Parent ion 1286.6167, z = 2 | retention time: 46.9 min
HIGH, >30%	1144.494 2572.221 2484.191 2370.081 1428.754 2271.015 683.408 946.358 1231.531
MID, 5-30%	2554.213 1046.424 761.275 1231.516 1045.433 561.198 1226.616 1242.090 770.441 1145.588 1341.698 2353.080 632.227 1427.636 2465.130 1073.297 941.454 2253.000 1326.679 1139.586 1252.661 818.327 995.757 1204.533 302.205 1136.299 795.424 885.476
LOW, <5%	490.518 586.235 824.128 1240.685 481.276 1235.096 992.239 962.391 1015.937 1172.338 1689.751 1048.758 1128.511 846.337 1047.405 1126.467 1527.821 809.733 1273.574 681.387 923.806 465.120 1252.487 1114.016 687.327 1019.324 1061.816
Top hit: AC[Carbamidomethyl]EEAAEGQVVSPVNFNSPGQVVIA
Probability correct: 0.99
Modified residues: carbamidomethylation on C2
Molecular formula: C110H174N30O39S
Error: -3.4 ppm
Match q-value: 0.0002
Source protein: Malonyl CoA-acyl carrier protein transacylase (fabD, Q8X8I7)
Residues: 146-170
Measured neutral mass: 2571.219 Da
Cleavage: one end was not made by the enzyme
Ion assignments: 302.205 y3 | 481.276 internal PGQVV | 561.198 b5 | 632.227 b6 | 683.408 y7 | 761.275 b7 | 770.441 y8 | 946.358 b9 | 1045.433 b10 | 1126.467 b11-H2O | 1144.494 b11 | 1145.588 y11 | 1231.531 b12 | 1341.698 y13 | 1427.636 b14 | 1428.754 y14 | 1527.821 y15 | 2253.000 b22-H2O | 2271.015 b22 | 2353.080 b23-NH3 | 2370.081 b23 | 2465.130 b24-H2O | 2484.191 y24-NH3 | 2572.221 prec

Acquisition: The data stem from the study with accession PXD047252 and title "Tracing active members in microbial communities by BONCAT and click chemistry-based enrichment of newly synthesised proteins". Organisms in this study: Saccharomyces cerevisiae and Escherichia coli str. K-12 substr. W3110. Proteolysis: trypsin. Instrument for these spectra: Bruker Daltonics timsTOF series.